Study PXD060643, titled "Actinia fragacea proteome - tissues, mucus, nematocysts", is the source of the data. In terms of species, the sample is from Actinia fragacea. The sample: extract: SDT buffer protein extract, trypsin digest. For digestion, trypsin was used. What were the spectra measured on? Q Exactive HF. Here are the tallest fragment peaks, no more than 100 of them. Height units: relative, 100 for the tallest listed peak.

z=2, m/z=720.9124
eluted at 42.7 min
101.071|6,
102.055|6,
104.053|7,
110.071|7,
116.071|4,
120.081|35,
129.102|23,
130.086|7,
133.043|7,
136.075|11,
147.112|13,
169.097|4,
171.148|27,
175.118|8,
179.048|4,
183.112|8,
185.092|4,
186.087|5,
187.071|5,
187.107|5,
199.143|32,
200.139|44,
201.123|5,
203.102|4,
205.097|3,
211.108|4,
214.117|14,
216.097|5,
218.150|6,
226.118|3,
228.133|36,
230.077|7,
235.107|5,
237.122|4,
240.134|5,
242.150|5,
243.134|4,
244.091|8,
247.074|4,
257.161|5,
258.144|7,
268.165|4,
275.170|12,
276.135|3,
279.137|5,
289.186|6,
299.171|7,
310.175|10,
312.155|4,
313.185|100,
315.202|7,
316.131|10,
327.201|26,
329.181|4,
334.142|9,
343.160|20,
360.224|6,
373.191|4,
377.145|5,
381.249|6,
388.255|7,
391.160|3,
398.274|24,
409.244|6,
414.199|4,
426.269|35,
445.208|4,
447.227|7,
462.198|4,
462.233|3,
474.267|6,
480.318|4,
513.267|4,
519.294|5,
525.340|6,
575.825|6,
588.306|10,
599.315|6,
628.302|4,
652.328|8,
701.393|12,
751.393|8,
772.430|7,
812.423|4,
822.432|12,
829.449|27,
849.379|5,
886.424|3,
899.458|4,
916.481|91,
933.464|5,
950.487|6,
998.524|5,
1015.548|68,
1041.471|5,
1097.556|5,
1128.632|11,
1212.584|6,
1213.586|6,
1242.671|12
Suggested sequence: VVNIVSGALNNAAAK, probability 99%
Elemental formula: C62H109N19O20
Monoisotopic mass: 1439.8096 Da
Error: +0.4 ppm
Explained intensity: 63%
Backbone bonds with an ion: 13 of 14
Protein: serine--tRNA ligase (LOC116300296, A0A6P8IA72)
Order not fixed by the main ion series: none
Fragment annotation: y1 = 147.112; y2 = 218.150; y3 = 289.186; y4 = 360.224; y5 = 474.267; y6 = 588.306; y7 = 701.393; y8 = 772.430; y9 = 829.449; y10 = 916.481; y11 = 1015.548; y12 = 1128.632; y13 = 1242.671; b2 = 199.143; b3 = 313.185; b4 = 426.269; b5 = 525.340; y1-H2O = 129.102; y1-NH3 = 130.086; y2-H2O = 200.139; y2-NH3 = 201.123; y9-NH3 = 812.423; y10-NH3 = 899.458; y11-NH3 = 998.524; b4-NH3 = 409.244; a2 = 171.148; a4 = 398.274; internal VS-H2O = 169.097; internal NA = 186.087; internal VS = 187.107; internal VN = 214.117; internal SGA = 216.097; internal NI = 228.133; internal GAL = 242.150; internal ALN = 299.171; internal VNI = 327.201; internal SGAL = 329.181